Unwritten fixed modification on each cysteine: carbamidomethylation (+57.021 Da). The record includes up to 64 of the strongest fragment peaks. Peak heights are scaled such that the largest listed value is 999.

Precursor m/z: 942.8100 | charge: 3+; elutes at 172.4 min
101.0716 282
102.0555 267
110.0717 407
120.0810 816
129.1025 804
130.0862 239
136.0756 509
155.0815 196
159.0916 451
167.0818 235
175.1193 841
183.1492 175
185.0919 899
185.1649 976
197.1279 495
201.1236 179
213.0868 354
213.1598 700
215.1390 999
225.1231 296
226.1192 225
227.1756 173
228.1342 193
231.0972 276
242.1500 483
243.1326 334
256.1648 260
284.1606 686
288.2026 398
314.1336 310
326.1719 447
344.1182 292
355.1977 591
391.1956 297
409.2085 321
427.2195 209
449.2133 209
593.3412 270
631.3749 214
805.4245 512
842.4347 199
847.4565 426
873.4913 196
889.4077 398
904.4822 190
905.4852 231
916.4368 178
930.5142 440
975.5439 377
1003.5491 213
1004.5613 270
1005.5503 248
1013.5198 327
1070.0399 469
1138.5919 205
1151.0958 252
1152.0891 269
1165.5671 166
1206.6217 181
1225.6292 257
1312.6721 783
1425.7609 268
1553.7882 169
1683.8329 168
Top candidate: ELTTEIDNNIEQISSYKSEITELR with an M+1 precursor
Confidence in the match: 90%
Calculated mass: 2824.3978 Da; From protein: Keratin, type I cytoskeletal 10 (KRT10, P13645); Position in protein: 346-369; Organism: Homo sapiens; Precursor neutral mass: 2825.408 Da (M+1 peak); Order not fixed by the main ion series: E1-L2, T3-I6, D7-N8, N9-E11, S18-E19, I20-E22
Fragment assignments: {"y1": 175.1193, "y2": 288.2026, "y5": 631.3749, "y7": 847.4565, "y8": 975.5439, "y9": 1138.5919, "y10": 1225.6292, "y11": 1312.6721, "y12": 1425.7609, "y13": 1553.7882, "y18++": 1070.0399, "b2": 243.1326, "b8": 916.4368, "b2-H2O": 225.1231, "b3-H2O": 326.1719, "b4-H2O": 427.2195, "a1": 102.0555, "a2": 215.1390, "internal DNN": 344.1182, "imm. Q": 101.0716, "imm. Y": 136.0756}

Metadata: The sample is from Homo sapiens. Recorded for this sample: material: peripheral blood mononuclear cells; treatment: untreated control; extract: nuclear proteins; method: Q Exactive LC-MS/MS. Cleaved with trypsin. The peptide ions were fragmented by HCD.